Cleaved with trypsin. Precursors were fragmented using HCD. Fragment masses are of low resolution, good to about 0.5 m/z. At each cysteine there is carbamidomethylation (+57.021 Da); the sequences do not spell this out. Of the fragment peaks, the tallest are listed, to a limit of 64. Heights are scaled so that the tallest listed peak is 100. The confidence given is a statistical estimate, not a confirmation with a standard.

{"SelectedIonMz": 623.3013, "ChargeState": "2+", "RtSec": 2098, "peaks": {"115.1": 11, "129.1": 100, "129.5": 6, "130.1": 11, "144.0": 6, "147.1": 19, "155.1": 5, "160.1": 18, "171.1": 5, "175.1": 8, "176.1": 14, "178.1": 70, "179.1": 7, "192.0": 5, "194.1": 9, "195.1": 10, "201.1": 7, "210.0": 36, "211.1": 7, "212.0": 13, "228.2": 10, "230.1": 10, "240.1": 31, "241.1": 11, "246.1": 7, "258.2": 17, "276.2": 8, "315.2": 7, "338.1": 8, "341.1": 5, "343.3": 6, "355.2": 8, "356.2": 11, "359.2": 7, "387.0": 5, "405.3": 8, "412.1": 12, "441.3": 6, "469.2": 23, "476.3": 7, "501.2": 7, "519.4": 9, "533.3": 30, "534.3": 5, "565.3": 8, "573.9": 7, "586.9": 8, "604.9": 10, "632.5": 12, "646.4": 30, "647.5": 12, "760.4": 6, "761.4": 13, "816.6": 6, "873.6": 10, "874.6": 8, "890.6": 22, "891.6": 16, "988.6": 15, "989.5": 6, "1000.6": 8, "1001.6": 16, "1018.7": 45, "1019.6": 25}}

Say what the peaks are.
{"129.1": "y1-18", "147.1": "y1", "230.1": "a2", "240.1": "b2-18", "258.2": "b2", "276.2": "y2", "355.2": "b3-18", "356.2": "b3-17", "405.3": "y3", "412.1": "b4-18", "469.2": "b5-18", "476.3": "y4", "533.3": "y5", "534.3": "y5 M+1", "646.4": "y6", "647.5": "y6 M+1", "816.6": "y8", "873.6": "y9", "988.6": "y10", "989.5": "y10 M+1"}

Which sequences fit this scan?
EQDGGLIGAEEK
Match probability: 99%

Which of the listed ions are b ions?
b2.